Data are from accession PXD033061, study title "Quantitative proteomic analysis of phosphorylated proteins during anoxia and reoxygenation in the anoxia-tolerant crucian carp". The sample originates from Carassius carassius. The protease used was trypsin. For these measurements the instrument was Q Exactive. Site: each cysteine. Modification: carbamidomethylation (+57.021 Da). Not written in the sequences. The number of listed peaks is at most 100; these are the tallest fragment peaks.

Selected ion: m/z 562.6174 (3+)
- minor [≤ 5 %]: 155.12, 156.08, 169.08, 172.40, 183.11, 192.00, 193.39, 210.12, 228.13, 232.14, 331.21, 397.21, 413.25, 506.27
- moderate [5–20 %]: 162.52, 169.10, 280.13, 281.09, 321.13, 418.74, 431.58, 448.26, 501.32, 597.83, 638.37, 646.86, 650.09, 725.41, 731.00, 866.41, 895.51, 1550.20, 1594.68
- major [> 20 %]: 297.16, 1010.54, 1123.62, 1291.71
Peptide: S[Phospho]LNPALDGLSHGLVGR
Confidence in the match: 0.99
Other possibilities: n/a
Formula: C69H117N22O25P
Calculated mass: 1684.8298 Da
Error: +0.3 ppm
Matched intensity: 65%
Backbone bonds with an ion: 11 of 15
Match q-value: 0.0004
From protein: WD repeat-containing protein 47b (wdr47b, A0A6P6J1D3)
Residues: 312-327
Residues the ladder does not order: S1-L2, G8-L9, G12-L13, G15-R16
Identified fragments: PA internal = 169.10 | b2-H3PO4 = 183.11 | y2 = 232.14 | b2 = 281.09 | b3-H3PO4 = 297.16 | y3 = 331.21 | PALD internal = 397.21 | y9++ = 448.26 | y5 = 501.32 | y12++ = 597.83 | y6 = 638.37 | y7 = 725.41 | y9 = 895.51 | y10 = 1010.54 | y11 = 1123.62 | y13 = 1291.71